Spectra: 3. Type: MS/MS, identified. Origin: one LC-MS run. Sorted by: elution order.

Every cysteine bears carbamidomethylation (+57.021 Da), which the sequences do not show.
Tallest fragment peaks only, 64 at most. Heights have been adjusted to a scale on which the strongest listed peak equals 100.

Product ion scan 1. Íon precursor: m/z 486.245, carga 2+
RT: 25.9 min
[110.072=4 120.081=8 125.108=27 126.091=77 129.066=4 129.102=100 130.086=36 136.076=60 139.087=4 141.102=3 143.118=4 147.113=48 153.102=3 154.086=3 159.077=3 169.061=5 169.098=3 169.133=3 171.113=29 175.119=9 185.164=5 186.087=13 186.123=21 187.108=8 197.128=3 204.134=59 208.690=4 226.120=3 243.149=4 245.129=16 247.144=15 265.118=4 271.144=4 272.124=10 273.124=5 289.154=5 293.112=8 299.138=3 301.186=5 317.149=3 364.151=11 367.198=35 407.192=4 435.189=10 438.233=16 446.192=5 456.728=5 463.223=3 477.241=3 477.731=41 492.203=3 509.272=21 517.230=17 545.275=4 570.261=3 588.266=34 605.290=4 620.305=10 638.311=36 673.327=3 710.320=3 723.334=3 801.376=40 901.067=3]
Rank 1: [Acetyl]-KYEAAYGK (confidence 90%)
Share of listed intensity explained: 72%
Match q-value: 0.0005
Species: Homo sapiens
Annotated peaks:
  147.113 y1+
  204.134 y2+
  367.198 y3+
  438.233 y4+
  509.272 y5+
  638.311 y6+
  801.376 y7+
  171.113 b1+
  463.223 b3+
  605.290 b5+
  129.102 y1-H2O+
  130.086 y1-NH3+
  186.123 y2-H2O+
  187.108 y2-NH3+
  620.305 y6-H2O+
  317.149 b2-NH3+
  446.192 b3-NH3+
  517.230 b4-NH3+
  588.266 b5-NH3+
  143.118 a1+
  477.241 precursor-H2O++
  477.731 precursor-NH3++
  265.118 internal YE-CO
  272.124 internal EAA
  293.112 internal YE
  364.151 internal YEA
  435.189 internal YEAA
  136.076 immonium Y

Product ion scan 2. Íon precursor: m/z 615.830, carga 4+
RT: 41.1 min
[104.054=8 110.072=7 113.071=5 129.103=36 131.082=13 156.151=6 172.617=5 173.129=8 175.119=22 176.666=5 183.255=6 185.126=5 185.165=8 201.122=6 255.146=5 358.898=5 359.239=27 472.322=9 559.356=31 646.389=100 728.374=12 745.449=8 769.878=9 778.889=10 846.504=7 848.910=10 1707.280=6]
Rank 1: GTPEKANEPVKTETMTVSSLAIR selected as M+1 (confidence 85%)
Share of listed intensity explained: 66%
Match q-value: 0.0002
Species: Homo sapiens
Annotated peaks:
  175.119 y1+
  359.239 y3+
  472.322 y4+
  559.356 y5+
  646.389 y6+
  745.449 y7+
  846.504 y8+
  848.910 b16-H2O++
  131.082 a2+
  173.129 internal TV-CO
  201.122 internal TV
  104.054 immonium M

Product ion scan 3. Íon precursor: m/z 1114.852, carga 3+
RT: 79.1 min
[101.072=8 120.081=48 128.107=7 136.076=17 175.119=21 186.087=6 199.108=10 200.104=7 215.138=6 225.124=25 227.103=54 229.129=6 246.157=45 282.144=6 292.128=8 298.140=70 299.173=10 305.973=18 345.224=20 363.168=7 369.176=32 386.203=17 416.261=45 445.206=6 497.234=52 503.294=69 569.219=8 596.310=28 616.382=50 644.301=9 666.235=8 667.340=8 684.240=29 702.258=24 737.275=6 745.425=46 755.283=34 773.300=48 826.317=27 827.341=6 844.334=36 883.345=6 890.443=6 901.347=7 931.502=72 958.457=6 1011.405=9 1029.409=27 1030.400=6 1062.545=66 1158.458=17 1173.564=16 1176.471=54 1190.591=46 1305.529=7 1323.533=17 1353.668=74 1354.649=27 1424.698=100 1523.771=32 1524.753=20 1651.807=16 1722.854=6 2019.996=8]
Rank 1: [Acetyl]-LSGGDDDAAGQFFPEAAQVAYQMWELSAVAR (confidence 85%)
Share of listed intensity explained: 90%
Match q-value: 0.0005
Species: Homo sapiens
Annotated peaks:
  175.119 y1+
  246.157 y2+
  345.224 y3+
  416.261 y4+
  503.294 y5+
  616.382 y6+
  745.425 y7+
  931.502 y8+
  1062.545 y9+
  1190.591 y10+
  1353.668 y11+
  1424.698 y12+
  1523.771 y13+
  1651.807 y14+
  1722.854 y15+
  2019.996 y18+
  702.258 b7+
  773.300 b8+
  844.334 b9+
  901.347 b10+
  1029.409 b11+
  1176.471 b12+
  1323.533 b13+
  229.129 y2-NH3+
  1173.564 y10-NH3+
  225.124 b2-H2O+
  282.144 b3-H2O+
  569.219 b6-H2O+
  684.240 b7-H2O+
  755.283 b8-H2O+
  826.317 b9-H2O+
  883.345 b10-H2O+
  1011.405 b11-H2O+
  1158.458 b12-H2O+
  1305.529 b13-H2O+
  128.107 a1+
  215.138 a2+
  186.087 internal GQ
  199.108 internal PE-CO
  200.104 internal AQ
  227.103 internal PE
  292.128 internal YQ
  298.140 internal PEA
  299.173 internal AQV
  363.168 internal AYQ
  369.176 internal PEAA
  445.206 internal FPEA
  497.234 internal PEAAQ
  101.072 immonium Q
  120.081 immonium F
  136.076 immonium Y

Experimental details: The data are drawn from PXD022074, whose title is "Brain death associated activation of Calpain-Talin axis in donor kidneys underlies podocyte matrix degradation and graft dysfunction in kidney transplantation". The biological source of the sample is Homo sapiens. The study asks whether proteolytic degradation of podocyte cytoskeletal proteins in kidneys donated after brain death relates to post-transplant graft dysfunction. Pooled donor kidney biopsies from suboptimal and good outcome groups were separated by SDS-PAGE, and gel lanes were cut into slices for protein topography and migration analysis (PROTOMAP). Each pool was run in two aliquot lanes. The sample: run type: fraction series; material: kidney cortex biopsy, pooled; fraction: gel slice 10. The protease here was trypsin. The mass spectrometer used for acquisition was Q Exactive HF.